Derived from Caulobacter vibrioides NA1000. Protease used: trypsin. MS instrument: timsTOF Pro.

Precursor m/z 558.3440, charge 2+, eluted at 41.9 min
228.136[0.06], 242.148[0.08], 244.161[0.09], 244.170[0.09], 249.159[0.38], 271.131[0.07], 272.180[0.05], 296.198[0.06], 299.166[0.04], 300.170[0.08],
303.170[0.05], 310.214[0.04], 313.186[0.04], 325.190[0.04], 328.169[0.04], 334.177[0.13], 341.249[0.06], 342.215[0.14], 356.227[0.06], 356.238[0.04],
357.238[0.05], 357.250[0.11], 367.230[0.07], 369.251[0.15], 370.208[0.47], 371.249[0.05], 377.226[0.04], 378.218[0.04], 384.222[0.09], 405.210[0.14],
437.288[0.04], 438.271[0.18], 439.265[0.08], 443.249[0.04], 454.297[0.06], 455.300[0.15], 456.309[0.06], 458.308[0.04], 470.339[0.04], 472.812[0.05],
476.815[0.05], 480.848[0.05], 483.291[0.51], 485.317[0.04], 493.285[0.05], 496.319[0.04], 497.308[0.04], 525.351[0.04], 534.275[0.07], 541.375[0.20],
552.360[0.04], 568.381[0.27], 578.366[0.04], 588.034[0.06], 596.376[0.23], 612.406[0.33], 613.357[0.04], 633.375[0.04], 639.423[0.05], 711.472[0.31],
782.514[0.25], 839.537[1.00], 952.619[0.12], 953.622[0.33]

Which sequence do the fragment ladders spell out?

Precursor neutral mass is 1114.673 Da (m/z 558.3440, charge state 2+).

y ions in order from the C-terminus, measured from water plus a proton (19.018):
y2 244.170: +225.152 = a gap that fits K + P (order open)
y3 357.250: +113.080 = L/I
y4 470.339: +113.089 = L/I
y5 541.375: +71.036 = A
y6 612.406: +71.031 = A
y7 711.472: +99.066 = V
y8 782.514: +71.042 = A
y9 839.537: +57.023 = G
y10 952.619: +113.082 = L/I
Subtracting the last y ion from MH+: 163.06 = Y

The b-ion series, read from the N-terminus, with a start of 1.007 (one proton):
b 334.177: +333.170 = an open gap
b 405.210: +71.033 = A

Sequence with mass gaps: YLGAVAALL<gap 225.152>. Mass does not tell L from I, so L stands for either.

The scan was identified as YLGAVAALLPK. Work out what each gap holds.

Gap 225.152 -> PK (225.148)
The whole peptide comes to 1114.675 Da, against 1114.673 measured.

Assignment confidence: 99%
Annotation: y9 at 839.54, a2 at 249.16, y6 at 612.41, y7 at 711.47, y8 at 782.51, y5 at 541.38, int. AALL at 369.25, b4 at 405.21, b3 at 334.18, y10 at 952.62, y3 at 357.25, y2 at 244.17, int. GAV at 228.14, y10 2+ at 476.82, y7 2+ at 356.24, int. AVAA at 313.19, y4 at 470.34